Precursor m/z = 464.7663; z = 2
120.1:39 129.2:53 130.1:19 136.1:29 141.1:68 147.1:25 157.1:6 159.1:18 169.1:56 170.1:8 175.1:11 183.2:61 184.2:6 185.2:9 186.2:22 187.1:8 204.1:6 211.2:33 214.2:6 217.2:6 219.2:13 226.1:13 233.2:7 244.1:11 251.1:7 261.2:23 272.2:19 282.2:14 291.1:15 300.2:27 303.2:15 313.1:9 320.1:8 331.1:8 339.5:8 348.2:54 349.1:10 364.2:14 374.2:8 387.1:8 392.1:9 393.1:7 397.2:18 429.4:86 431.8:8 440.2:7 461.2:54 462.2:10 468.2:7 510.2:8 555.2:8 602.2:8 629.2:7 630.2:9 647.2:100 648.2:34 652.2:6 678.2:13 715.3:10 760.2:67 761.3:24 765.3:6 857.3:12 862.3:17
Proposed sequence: APLWLSNK
Match confidence: 99%
Elemental formula: C44H69N11O11; Calculated monoisotopic mass: 927.5178 Da; Matched intensity: 56%; Bond coverage: 7 of 7; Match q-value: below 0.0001
Annotation:
* 147.1 = y1
* 261.2 = y2
* 348.2 = y3
* 461.2 = y4
* 647.2 = y5
* 760.2 = y6
* 429.4 = y7 2+
* 169.1 = b2
* 282.2 = b3
* 468.2 = b4
* 129.2 = y1-H2O
* 244.1 = y2-NH3
* 331.1 = y3-NH3
* 629.2 = y5-H2O
* 765.3 = b7-NH3
* 141.1 = a2
* 440.2 = a4
* 159.1 = imm(W)
* 462.2 = y4 13C
* 648.2 = y5 13C
* 761.3 = y6 13C

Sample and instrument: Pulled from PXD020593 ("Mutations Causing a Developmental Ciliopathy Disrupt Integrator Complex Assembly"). Species in the dataset: Drosophila melanogaster and Homo sapiens. Recorded for this sample: strain: S2. Digestion of the proteins employed trypsin. MS/MS acquired on Orbitrap Fusion. Low-resolution MS/MS; allow 0.5 m/z on fragment masses.